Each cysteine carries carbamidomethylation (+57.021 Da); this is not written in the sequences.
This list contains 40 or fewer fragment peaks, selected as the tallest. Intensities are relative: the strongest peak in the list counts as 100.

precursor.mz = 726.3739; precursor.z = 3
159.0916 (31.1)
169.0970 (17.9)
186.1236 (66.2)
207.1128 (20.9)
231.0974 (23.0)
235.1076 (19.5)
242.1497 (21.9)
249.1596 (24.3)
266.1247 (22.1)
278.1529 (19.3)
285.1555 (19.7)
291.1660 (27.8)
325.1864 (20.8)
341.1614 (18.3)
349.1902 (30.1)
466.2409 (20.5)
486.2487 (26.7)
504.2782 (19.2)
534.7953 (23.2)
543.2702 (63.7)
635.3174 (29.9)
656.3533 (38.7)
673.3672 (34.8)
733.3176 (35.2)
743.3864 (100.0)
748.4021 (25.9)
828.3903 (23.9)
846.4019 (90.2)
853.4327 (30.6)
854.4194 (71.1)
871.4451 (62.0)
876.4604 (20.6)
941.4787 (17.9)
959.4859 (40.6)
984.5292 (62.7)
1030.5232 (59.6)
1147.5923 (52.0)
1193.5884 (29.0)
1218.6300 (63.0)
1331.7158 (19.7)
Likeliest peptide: GKTEMDALIAYLQSLGHAMK
Probability correct: 99%
Close rivals: none
Share of listed intensity explained: 78%
Cleavages seen: 13 of 19
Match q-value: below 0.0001
Protein: Mono-heme cytochrome c (fixO, B6ELT1)
Location: 184-203
Organism: Aliivibrio salmonicida
Order not fixed by the main ion series: G1-K2, T3-A7, M19-K20
Fragment matches: {"278.1529": "y2", "349.1902": "y3", "486.2487": "y4", "543.2702": "y5", "656.3533": "y6", "743.3864": "y7", "871.4451": "y8", "984.5292": "y9", "1147.5923": "y10", "1218.6300": "y11", "1331.7158": "y12", "186.1236": "b2", "733.3176": "b7", "846.4019": "b8", "959.4859": "b9", "1030.5232": "b10", "1193.5884": "b11", "853.4327": "y8-H2O", "854.4194": "y8-NH3", "169.0970": "b2-NH3", "828.3903": "b8-H2O", "941.4787": "b9-H2O", "207.1128": "internal AY-CO", "231.0974": "internal TE", "235.1076": "internal AY", "242.1497": "internal LQ", "266.1247": "internal GHA"}

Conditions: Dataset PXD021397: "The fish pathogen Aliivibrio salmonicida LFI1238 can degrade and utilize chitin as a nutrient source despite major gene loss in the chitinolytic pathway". Organism(s): Aliivibrio salmonicida LFI1238. Sample details: strain: LFI1238; medium: minimal medium with 1% beta-chitin as sole carbon source; time: mid-exponential phase. Proteins were proteolysed with trypsin. Fragment spectra were generated by HCD and measured on Q Exactive.